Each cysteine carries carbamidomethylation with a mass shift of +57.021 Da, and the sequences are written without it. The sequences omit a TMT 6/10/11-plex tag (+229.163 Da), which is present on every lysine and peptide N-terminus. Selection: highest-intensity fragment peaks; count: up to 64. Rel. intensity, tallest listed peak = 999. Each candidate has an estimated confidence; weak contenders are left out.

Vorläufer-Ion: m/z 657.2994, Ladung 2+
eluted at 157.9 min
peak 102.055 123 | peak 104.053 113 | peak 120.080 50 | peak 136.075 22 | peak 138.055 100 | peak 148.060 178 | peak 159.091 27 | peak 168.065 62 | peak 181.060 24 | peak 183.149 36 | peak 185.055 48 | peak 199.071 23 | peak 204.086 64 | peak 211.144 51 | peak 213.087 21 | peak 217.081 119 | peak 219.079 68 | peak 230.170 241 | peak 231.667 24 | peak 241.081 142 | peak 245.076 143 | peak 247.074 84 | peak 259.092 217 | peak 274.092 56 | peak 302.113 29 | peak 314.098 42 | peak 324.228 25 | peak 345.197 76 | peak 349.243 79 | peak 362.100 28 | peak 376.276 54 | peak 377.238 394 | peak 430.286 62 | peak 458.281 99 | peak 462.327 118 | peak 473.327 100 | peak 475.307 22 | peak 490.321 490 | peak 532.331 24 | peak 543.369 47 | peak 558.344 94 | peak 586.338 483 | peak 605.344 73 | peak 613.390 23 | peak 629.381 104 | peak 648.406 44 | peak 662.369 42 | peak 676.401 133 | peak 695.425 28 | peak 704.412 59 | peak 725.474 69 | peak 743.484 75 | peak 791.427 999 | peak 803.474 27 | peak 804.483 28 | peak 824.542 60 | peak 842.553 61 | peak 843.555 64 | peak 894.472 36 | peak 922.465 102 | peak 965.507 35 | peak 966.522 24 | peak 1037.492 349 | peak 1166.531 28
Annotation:
148.06  y1 +E
377.24  b1 +F
490.32  b2 +I
676.40  b3 +W
791.43  b4 +D
922.47  b5 +M
1037.49  b6 +N(+0.98)
1166.53  b7 +E
259.09  y2-H2O
349.24  a1
462.33  a2
648.41  a3
894.47  a5
217.08  int N(+0.98)E-CO
219.08  int DM-CO
245.08  int N(+0.98)E
247.07  int DM
302.11  int WD
362.10  int DMN(+0.98)
102.06  imm. E
104.05  imm. M
120.08  imm. F
159.09  imm. W
230.17  intact tag
Candidate sequences:
1. FIWDMN(+0.98)EE 99%
PTMs: deamidation on N6 | Chemical formula: C57[13C]4H85N10[15N]O19S | Mass error: -0.5 ppm | Intensity explained: 62% | Cleavages seen: 7 of 7 | Protein's organism: Felis catus | Neutral mass: 1312.584 Da | Order not fixed by the main ion series: none

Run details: organism=Felis catus. Conditions of this sample: material: kidney cortex. Digestion was done with trypsin. MS used: Orbitrap Fusion Lumos.